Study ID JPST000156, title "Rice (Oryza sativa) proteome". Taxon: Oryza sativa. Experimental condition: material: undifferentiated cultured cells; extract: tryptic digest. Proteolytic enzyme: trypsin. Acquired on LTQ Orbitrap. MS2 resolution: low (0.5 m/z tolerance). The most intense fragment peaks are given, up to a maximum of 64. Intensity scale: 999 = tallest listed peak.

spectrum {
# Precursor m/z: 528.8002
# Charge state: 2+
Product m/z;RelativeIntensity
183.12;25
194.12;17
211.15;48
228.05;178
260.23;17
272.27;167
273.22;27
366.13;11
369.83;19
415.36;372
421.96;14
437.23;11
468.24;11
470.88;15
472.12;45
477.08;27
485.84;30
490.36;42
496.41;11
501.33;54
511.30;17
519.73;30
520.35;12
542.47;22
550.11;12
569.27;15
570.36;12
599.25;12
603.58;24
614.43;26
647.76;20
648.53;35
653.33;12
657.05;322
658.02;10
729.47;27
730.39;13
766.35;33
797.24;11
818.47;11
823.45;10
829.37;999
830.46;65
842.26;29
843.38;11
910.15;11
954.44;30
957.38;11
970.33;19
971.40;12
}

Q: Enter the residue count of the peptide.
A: Length: 9 residues.

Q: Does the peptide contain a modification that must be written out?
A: The answer is no.

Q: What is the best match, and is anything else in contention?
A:
#1 LNPEITELK (almost certain)

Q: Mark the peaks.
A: 490.36 [y4], 829.37 [y7], 415.36 [y7^2+], 228.05 [b2], 211.15 [b2-NH3], 519.73 [precursor-H2O^2+], 830.46 [y7 13C]

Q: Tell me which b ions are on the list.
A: b2.

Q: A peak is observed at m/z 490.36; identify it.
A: The signal at m/z 490.36 corresponds to y4, namely the last 4 residues (TELK), charge 1+.

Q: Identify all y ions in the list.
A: y4 and y7.